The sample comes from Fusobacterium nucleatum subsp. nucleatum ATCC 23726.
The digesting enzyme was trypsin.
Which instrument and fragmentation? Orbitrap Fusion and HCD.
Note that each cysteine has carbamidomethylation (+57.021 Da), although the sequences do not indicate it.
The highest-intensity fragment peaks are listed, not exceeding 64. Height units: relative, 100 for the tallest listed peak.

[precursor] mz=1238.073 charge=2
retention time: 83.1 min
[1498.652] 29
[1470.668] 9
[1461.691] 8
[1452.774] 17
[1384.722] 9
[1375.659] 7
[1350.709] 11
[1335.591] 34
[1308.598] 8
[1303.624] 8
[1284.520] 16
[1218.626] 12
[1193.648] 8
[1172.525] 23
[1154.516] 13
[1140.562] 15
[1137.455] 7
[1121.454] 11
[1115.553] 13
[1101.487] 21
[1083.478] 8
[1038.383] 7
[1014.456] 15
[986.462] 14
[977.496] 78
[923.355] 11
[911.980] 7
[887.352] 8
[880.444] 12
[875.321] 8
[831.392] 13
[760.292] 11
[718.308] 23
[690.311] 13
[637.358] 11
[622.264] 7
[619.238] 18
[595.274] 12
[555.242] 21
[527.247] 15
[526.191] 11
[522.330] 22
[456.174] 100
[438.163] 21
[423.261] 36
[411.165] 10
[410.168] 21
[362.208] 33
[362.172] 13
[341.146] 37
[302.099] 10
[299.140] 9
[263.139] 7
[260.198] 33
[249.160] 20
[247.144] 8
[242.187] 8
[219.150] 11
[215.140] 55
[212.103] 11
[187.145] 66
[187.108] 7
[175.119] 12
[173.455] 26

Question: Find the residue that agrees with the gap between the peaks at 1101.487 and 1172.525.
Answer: The two peaks differ by 71.038; this matches alanine (A), residue mass 71.037.

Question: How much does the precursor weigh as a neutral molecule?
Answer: The m/z less the proton mass (1.00728), all multiplied by 2, is 2474.131 Da.

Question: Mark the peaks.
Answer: a2 (187.145); internal PGG (212.103); b2 (215.140); internal FV-CO (219.150); y2-H2O (242.187); internal FV (247.144); y2 (260.198); internal VY (263.139); internal DGE (302.099); internal PGGE (341.146); internal FVD (362.172); b3 (362.208); internal DHSA (411.165); y3 (423.261); internal PGGED (456.174); y4 (522.330); internal PGGEDV (555.242); y5 (637.358); y8 (880.444); y9 (977.496); a9 (986.462); b9 (1014.456); b10-H2O (1083.478); b10 (1101.487); y10 (1140.562); b11-H2O (1154.516); b11 (1172.525); y11 (1303.624); b12 (1335.591); y13 (1461.691); a13 (1470.668); b13 (1498.652)

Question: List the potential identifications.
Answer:
1. TIFVDGEDHSAYYPGGEDVYIK | 99%

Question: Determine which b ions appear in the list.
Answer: b2, b3, b9, b10, b11, b12 and b13.

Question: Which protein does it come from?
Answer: Pyridine nucleotide-disulfide oxidoreductase (ndh, D5RCL2), residues 361 to 382.

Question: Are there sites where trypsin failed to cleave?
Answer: None present.